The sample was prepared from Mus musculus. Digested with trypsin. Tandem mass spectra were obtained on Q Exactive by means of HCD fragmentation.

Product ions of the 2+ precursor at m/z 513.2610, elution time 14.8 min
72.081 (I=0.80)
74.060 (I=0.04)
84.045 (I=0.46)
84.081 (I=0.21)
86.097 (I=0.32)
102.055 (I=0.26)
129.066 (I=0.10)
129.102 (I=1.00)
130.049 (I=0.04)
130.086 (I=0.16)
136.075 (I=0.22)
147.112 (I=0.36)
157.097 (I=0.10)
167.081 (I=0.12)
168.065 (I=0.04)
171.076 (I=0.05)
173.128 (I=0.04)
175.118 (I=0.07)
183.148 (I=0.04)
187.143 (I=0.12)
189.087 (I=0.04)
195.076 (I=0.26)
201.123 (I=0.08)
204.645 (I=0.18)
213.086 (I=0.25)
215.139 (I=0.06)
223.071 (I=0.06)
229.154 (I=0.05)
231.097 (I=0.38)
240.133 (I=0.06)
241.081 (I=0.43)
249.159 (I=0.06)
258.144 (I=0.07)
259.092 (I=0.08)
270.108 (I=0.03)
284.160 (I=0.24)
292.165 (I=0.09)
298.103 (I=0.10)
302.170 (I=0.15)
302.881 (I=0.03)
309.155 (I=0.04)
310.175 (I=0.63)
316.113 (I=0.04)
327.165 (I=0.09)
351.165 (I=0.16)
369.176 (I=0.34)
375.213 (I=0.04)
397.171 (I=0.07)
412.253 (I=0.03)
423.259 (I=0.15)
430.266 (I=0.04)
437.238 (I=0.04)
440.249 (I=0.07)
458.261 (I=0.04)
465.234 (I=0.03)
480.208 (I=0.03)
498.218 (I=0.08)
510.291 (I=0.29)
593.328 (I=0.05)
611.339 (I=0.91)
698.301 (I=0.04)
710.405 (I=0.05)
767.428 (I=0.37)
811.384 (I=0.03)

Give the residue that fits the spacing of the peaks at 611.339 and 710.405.
Taking the difference yields 99.066, in agreement with valine (V), residue mass 99.068.

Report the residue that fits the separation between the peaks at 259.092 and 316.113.
The gap is 57.021, which matches glycine (G), residue mass 57.021.

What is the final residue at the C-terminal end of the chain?
K, lysine.

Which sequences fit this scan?
EEGVTSLYK (high)

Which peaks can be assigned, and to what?
147.112: y1 | 310.175: y2 | 423.259: y3 | 510.291: y4 | 611.339: y5 | 710.405: y6 | 767.428: y7 | 259.092: b2 | 316.113: b3 | 129.102: y1-H2O | 130.086: y1-NH3 | 292.165: y2-H2O | 593.328: y5-H2O | 375.213: y7-H2O^2+ | 241.081: b2-H2O | 298.103: b3-H2O | 397.171: b4-H2O | 498.218: b5-H2O | 102.055: a1 | 231.097: a2 | 157.097: int GV | 171.076: int TS-H2O | 173.128: int VT-CO | 189.087: int TS | 201.123: int VT | 240.133: int GVT-H2O | 258.144: int GVT | 284.160: int TSL-H2O | 302.170: int TSL | 465.234: int TSLY | 72.081: immonium V | 74.060: immonium T | 84.045: immonium E-H2O | 84.081: immonium K-NH3 | 86.097: immonium L/I | 136.075: immonium Y

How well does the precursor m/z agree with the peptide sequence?
Error -0.2 ppm vs. calculated m/z 513.2611.

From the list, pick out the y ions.
y1, y2, y3, y4, y5, y6 and y7.